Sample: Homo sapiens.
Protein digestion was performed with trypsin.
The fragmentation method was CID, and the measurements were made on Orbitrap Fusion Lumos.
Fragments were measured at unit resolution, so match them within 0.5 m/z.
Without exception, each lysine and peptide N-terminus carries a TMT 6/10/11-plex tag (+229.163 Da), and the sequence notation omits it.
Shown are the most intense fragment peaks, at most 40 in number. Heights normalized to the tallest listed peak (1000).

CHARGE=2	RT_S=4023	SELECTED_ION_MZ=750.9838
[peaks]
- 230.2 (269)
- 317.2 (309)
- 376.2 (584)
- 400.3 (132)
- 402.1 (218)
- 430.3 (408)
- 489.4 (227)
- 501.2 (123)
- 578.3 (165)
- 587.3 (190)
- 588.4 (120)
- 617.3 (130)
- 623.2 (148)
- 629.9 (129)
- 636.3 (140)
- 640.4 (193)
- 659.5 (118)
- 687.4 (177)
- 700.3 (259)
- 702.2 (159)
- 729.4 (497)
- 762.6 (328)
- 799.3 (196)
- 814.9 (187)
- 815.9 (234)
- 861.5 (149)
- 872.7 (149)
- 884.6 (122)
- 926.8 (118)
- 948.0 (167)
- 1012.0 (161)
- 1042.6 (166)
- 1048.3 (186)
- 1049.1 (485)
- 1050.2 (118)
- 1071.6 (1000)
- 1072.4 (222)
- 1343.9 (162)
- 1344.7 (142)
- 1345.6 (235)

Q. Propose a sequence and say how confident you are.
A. SIPILMQLK
Reliability: 0.99

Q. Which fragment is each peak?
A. [(376.2, "y1"), (489.4, "y2"), (617.3, "y3"), (861.5, "y5"), (1071.6, "y7"), (317.2, "b1"), (430.3, "b2"), (640.4, "b4"), (884.6, "b6")]

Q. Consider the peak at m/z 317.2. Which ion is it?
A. m/z 317.2 = b1; the first residue (S), charge 1+.

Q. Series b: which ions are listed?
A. b1, b2, b4 and b6.

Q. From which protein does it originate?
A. Probable ATP-dependent RNA helicase DDX52 (DDX52, Q9Y2R4), residues 220 to 228.

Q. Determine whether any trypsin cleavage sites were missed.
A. No site was missed.